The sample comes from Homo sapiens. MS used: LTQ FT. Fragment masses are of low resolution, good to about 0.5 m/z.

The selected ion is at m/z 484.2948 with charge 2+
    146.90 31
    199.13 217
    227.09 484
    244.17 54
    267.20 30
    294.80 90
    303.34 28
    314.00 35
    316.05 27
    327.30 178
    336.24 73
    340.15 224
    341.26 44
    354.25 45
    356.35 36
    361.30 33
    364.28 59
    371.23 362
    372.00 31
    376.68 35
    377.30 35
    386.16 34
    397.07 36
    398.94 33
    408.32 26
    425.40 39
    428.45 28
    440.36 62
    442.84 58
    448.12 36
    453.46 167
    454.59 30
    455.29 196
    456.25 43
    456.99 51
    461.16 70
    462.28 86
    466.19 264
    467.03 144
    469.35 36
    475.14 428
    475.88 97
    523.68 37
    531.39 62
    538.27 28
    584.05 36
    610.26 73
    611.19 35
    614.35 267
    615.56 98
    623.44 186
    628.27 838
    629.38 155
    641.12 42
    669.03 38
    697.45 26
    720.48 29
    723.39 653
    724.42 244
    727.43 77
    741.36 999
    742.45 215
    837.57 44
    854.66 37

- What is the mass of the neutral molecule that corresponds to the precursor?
  966.575 Da, which is the difference m/z − 1.00728 multiplied by 2.

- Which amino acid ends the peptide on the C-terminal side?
  K, that is, lysine.

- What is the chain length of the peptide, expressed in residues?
  A total of 9 residues.

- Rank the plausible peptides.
  LLP(ox)AELPAK
Estimated probability: 90%

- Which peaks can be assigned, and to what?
  199.13: a2
227.09: b2
340.15: b3
371.23: y7 2+
475.14: p-H2O 2+
610.26: y6-H2O
628.27: y6
629.38: y6 iso1
741.36: y7
742.45: y7 iso1

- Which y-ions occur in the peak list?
  y6 and y7.

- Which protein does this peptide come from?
  DNA-dependent protein kinase catalytic subunit (PRKDC, P78527), residues 2900 to 2908.

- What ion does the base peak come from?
  m/z: 741.36 | Ion: y7 | Description: the last 7 residues (PAELPAK), charge 1+

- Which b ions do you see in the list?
  b2 and b3.